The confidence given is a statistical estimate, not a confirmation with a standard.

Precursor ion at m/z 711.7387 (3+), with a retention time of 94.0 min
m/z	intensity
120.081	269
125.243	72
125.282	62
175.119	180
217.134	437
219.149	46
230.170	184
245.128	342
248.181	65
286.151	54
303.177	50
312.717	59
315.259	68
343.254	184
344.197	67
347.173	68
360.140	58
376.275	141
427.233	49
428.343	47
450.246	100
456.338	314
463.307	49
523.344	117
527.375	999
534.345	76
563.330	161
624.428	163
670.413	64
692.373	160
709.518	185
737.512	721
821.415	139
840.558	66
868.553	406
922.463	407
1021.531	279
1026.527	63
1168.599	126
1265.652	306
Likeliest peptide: [TMT6plex]-LLAPIMPFVTEELFQR
Reliability: 0.99
Other contenders: -
PTMs: a TMT 6/10/11-plex tag on the N-terminus; Calculated monoisotopic mass: 2132.1907 Da; Bond coverage: 15 of 15; Protein match: Valine--tRNA ligase (vars1, A0A8C5CQU4); Taxon: Gadus morhua; Observed mass: 2132.194 Da; Order not shown by the fragments: none
Peak labels: 120.081 imm. F, 175.119 y1, 217.134 internal PF-28, 230.170 intact tag, 245.128 internal PF, 286.151 y2-17, 303.177 y2, 315.259 a1, 343.254 b1, 344.197 internal PFV, 360.140 internal TEE, 428.343 a2, 450.246 y3, 456.338 b2, 527.375 b3, 563.330 y4, 624.428 b4, 692.373 y5, 709.518 a5, 737.512 b5, 821.415 y6, 840.558 a6, 868.553 b6, 922.463 y7, 1021.531 y8, 1168.599 y9, 1265.652 y10

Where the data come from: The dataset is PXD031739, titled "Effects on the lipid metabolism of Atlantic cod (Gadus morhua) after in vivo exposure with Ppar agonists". Sample: Gadus morhua. The sample: material: liver. Enzymatic digestion was performed using trypsin. Acquisition details: instrument Q Exactive, fragmentation HCD.